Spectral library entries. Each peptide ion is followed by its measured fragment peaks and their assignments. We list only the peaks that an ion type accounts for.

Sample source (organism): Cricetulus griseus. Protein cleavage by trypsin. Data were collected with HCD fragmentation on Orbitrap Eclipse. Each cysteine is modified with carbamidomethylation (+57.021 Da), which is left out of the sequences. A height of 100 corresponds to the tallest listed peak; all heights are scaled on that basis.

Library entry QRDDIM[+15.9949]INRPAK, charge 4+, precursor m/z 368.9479
peak(129.102, 81) "y1-H2O"
peak(130.086, 31) "y1-NH3"
peak(147.113, 49) "y1"
peak(218.150, 7) "y2"
peak(249.110, 15) "b4-H2O^2"
peak(293.178, 8) "y5^2"
peak(315.202, 14) "y3"
peak(349.720, 16) "y6^2"
peak(352.946, 11) "p-CH4SO^4"
peak(383.168, 11) "b3-NH3"
peak(384.238, 11) "internal-INR"
peak(391.238, 22) "y7-CH4SO^2"
peak(423.238, 20) "y7^2"
peak(471.305, 12) "y4"
peak(497.209, 24) "b4-H2O"
peak(498.195, 100) "b4-NH3"
peak(515.222, 83) "b4"
peak(568.322, 12) "y5-NH3"
peak(585.348, 51) "y5"
peak(611.281, 35) "b5-NH3"
peak(628.307, 10) "b5"
peak(698.433, 20) "y6"
Certainty: 0.99

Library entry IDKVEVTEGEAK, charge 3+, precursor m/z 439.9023
peak(129.102, 100) "y1-H2O"
peak(130.086, 18) "y1-NH3"
peak(147.113, 44) "y1"
peak(200.140, 8) "y2-H2O"
peak(201.124, 19) "a2"
peak(218.150, 34) "y2"
peak(229.119, 12) "b2"
peak(329.182, 6) "y3-H2O"
peak(343.198, 10) "internal-DKV"
peak(404.215, 41) "y4"
peak(456.282, 8) "b4"
peak(472.241, 6) "y9-H2O^2"
peak(515.247, 13) "y5-H2O"
peak(533.258, 35) "y5"
peak(545.293, 8) "y10^2"
peak(585.325, 17) "b5"
peak(593.802, 12) "y11-H2O^2"
peak(602.808, 29) "y11^2"
peak(634.305, 47) "y6"
peak(684.393, 7) "b6"
peak(733.368, 8) "y7"
peak(862.415, 27) "y8"
peak(961.483, 27) "y9"
Certainty: 0.99

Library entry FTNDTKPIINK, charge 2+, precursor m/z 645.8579
peak(120.081, 58) "imm(F)"
peak(129.102, 58) "y1-H2O"
peak(130.086, 17) "y1-NH3"
peak(147.113, 37) "y1"
peak(183.149, 6) "internal-PI-CO"
peak(198.087, 4) "internal-TN-H2O"
peak(211.145, 8) "internal-PI"
peak(216.098, 8) "internal-TN"
peak(221.129, 75) "a2"
peak(228.134, 7) "internal-IN"
peak(230.078, 8) "internal-ND"
peak(230.150, 8) "internal-TK"
peak(231.113, 12) "b2-H2O"
peak(243.146, 8) "y2-H2O"
peak(244.130, 20) "y2-NH3"
peak(249.124, 43) "b2"
peak(261.156, 80) "y2"
peak(313.115, 6) "internal-TND-H2O"
peak(324.229, 7) "internal-PII"
peak(327.203, 8) "internal-TKP"
peak(331.125, 19) "internal-TND"
peak(345.156, 7) "b3-H2O"
peak(357.214, 3) "y3-NH3"
peak(363.168, 6) "b3"
peak(374.241, 32) "y3"
peak(432.173, 5) "internal-TNDT"
peak(438.273, 7) "internal-PIIN"
peak(452.324, 11) "internal-KPII"
peak(464.777, 7) "y8^2"
peak(478.194, 21) "b4"
peak(487.324, 5) "y4"
peak(513.287, 6) "y9-NH3^2"
peak(521.800, 51) "y9^2"
peak(561.232, 9) "b5-H2O"
peak(563.319, 10) "y10-H2O^2"
peak(567.352, 11) "y5-NH3"
peak(572.324, 65) "y10^2"
peak(579.243, 17) "b5"
peak(584.378, 100) "y5"
peak(636.851, 26) "p-H2O^2"
peak(637.349, 30) "p-NH3^2"
peak(689.328, 6) "b6-H2O"
peak(707.338, 9) "b6"
peak(712.474, 22) "y6"
peak(795.508, 3) "y7-H2O"
peak(813.521, 38) "y7"
peak(899.464, 5) "b8-H2O"
peak(910.538, 4) "y8-H2O"
peak(917.474, 15) "b8"
peak(928.548, 28) "y8"
peak(1002.565, 4) "a9"
peak(1012.549, 6) "b9-H2O"
peak(1024.583, 4) "y9-H2O"
peak(1025.566, 15) "y9-NH3"
peak(1030.558, 24) "b9"
peak(1042.591, 57) "y9"
peak(1126.614, 5) "y10-NH3"
peak(1143.639, 9) "y10"
peak(1144.612, 11) "b10"
Certainty: 0.99

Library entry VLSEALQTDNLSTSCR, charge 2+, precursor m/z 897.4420
peak(175.119, 6) "y1"
peak(185.129, 2) "internal-AL"
peak(185.165, 23) "a2"
peak(189.087, 2) "internal-ST"
peak(199.072, 3) "internal-SE-H2O"
peak(201.087, 3) "internal-EA"
peak(201.124, 4) "internal-LS"
peak(213.160, 19) "b2"
peak(217.082, 11) "internal-SE"
peak(242.150, 4) "internal-LQ"
peak(270.109, 3) "internal-SEA-H2O"
peak(282.182, 6) "b3-H2O"
peak(288.120, 32) "internal-SEA"
peak(300.192, 8) "b3"
peak(312.156, 3) "internal-LSE-H2O"
peak(313.188, 3) "internal-ALQ"
peak(314.172, 2) "internal-EAL"
peak(330.167, 3) "internal-LSE"
peak(335.150, 6) "y2"
peak(401.204, 25) "internal-LSEA"
peak(401.239, 2) "a4"
peak(411.225, 8) "b4-H2O"
peak(422.183, 15) "y3"
peak(429.235, 6) "b4"
peak(472.278, 10) "a5"
peak(482.262, 16) "b5-H2O"
peak(500.272, 25) "b5"
peak(523.231, 16) "y4"
peak(582.260, 4) "y10-H2O^2"
peak(585.362, 4) "a6"
peak(591.268, 2) "y10^2"
peak(595.347, 6) "b6-H2O"
peak(610.263, 40) "y5"
peak(613.357, 9) "b6"
peak(639.298, 2) "y11-NH3^2"
peak(674.817, 2) "y12-NH3^2"
peak(723.346, 12) "y6"
peak(723.406, 2) "b7-H2O"
peak(741.416, 4) "b7"
peak(782.359, 3) "y14-H2O^2"
peak(791.363, 2) "y14^2"
peak(820.365, 2) "y7-NH3"
peak(837.390, 29) "y7"
peak(842.463, 2) "b8"
peak(888.435, 5) "p-H2O^2"
peak(888.939, 7) "p-H2O^2 13C"
peak(935.392, 2) "y8-NH3"
peak(952.418, 40) "y8"
peak(1035.457, 5) "y9-H2O"
peak(1036.443, 4) "y9-NH3"
peak(1053.465, 100) "y9"
peak(1071.535, 2) "b10"
peak(1163.513, 17) "y10-H2O"
peak(1164.501, 24) "y10-NH3"
peak(1181.524, 96) "y10"
peak(1184.616, 5) "b11"
peak(1276.597, 5) "y11-H2O"
peak(1277.585, 6) "y11-NH3"
peak(1294.608, 59) "y11"
peak(1347.632, 2) "y12-H2O"
peak(1348.620, 4) "y12-NH3"
peak(1365.644, 32) "y12"
peak(1477.667, 2) "y13-NH3"
peak(1494.688, 8) "y13"
peak(1563.707, 3) "y14-H2O"
peak(1564.699, 4) "y14-NH3"
peak(1581.719, 24) "y14"
Certainty: 0.99